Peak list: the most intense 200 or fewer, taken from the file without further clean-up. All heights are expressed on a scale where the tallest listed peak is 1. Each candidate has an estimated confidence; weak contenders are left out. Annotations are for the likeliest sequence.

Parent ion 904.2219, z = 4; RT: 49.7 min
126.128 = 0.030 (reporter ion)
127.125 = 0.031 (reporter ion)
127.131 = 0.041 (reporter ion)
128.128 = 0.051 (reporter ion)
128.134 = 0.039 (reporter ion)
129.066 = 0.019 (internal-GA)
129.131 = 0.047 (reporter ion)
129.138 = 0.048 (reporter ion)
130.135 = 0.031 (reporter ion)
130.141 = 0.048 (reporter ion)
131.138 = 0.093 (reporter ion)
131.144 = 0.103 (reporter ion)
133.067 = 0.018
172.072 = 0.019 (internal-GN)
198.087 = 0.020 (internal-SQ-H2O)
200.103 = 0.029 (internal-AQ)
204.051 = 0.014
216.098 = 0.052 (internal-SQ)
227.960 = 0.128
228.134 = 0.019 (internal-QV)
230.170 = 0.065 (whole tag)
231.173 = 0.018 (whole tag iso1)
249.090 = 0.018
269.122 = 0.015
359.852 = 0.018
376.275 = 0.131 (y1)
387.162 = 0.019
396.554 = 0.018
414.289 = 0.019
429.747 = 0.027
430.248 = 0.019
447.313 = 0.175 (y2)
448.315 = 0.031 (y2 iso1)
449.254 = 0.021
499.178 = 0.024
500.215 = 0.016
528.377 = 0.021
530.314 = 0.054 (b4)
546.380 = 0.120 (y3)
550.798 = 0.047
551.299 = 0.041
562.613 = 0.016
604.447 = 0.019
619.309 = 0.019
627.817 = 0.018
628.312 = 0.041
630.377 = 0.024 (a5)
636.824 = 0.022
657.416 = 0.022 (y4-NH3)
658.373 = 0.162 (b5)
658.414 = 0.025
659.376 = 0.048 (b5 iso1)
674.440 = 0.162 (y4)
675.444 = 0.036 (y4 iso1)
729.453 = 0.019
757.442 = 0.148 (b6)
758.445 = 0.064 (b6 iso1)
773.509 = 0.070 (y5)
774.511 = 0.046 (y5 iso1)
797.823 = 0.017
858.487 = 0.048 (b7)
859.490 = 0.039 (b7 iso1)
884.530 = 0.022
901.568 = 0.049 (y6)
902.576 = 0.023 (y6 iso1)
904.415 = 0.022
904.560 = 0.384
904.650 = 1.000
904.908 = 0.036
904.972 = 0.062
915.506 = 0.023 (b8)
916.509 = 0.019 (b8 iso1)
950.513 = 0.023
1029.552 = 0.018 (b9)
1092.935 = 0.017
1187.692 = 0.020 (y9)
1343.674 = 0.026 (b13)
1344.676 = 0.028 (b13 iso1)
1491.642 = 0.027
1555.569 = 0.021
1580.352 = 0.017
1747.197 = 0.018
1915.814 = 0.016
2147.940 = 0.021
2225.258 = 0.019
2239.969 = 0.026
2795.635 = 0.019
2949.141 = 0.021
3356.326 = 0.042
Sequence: [+229.1629]-AASAQVTGNADGAVSQSQGSGGPAQSQAQVQVAK[+229.1629] (strong, 90%)
Elemental formula: C143[13C]8H251N45[15N]2O55; Theoretical neutral mass: 3612.8498 Da; Order taken from the database: A1-A4, A10-A13, V14-Q25, S26-A28

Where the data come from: This sample is of Drosophila melanogaster origin. Recorded for this sample: material: embryos; time: 18-24 h after egg laying; extract: anti-HA immunoprecipitation; mixed conditions: BRWD3-HA IP and Oregon-R control IP, 3 replicates each. The sample was digested using trypsin. MS/MS on Orbitrap Fusion, fragmentation by HCD.